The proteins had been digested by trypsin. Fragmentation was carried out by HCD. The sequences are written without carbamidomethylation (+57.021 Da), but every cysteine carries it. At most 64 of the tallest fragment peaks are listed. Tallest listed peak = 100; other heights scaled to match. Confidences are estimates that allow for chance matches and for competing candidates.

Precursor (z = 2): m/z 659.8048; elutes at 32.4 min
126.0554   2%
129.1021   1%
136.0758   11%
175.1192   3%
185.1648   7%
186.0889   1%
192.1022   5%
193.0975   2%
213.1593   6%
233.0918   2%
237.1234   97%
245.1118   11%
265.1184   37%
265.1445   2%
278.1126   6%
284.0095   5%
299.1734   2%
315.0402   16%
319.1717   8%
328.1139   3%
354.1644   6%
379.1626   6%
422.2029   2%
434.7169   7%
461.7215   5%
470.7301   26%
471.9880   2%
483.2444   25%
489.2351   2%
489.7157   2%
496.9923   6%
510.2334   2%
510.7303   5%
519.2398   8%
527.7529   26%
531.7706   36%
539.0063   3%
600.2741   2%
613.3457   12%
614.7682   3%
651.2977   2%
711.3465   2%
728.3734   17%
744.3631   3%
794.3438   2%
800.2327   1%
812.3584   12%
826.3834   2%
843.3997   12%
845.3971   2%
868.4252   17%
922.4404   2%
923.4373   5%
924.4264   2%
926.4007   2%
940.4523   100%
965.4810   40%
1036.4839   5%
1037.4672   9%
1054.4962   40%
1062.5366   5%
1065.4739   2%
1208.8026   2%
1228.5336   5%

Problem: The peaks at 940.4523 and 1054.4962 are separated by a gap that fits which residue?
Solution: The gap equals 114.0439 and corresponds to asparagine (N), which has a residue mass of 114.0429.

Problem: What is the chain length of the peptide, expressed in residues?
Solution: Residues: 10.

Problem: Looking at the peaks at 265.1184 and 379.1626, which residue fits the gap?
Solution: Gap: 114.0442 | Match: asparagine (N) | Residue mass: 114.0429

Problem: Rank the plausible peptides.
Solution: TYNPDDYFRK (secure)

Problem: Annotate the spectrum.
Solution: y_4 (613.35) | y_5 (728.37) | y_6 (843.40) | y_6^2+ (422.20) | y_7 (940.45) | y_7^2+ (470.73) | y_8 (1054.50) | y_8^2+ (527.75) | b_2 (265.12) | b_3 (379.16) | y_1-H2O (129.10) | y_5-NH3 (711.35) | y_7-H2O (922.44) | y_7-H2O^2+ (461.72) | y_8-H2O (1036.48) | y_8-NH3 (1037.47) | y_8-NH3^2+ (519.24) | y_9-H2O^2+ (600.27) | a_2 (237.12) | p-NH3^2+ (651.30) | internal YN (278.11) | internal PDD (328.11) | internal PDDYFR (794.34) | Imm-Y (136.08)

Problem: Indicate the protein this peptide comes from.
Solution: Synaptotagmin-17 (SYT17, Q9BSW7), residues 147 to 156.

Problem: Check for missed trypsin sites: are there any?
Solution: 1, on the C-terminal side of R9.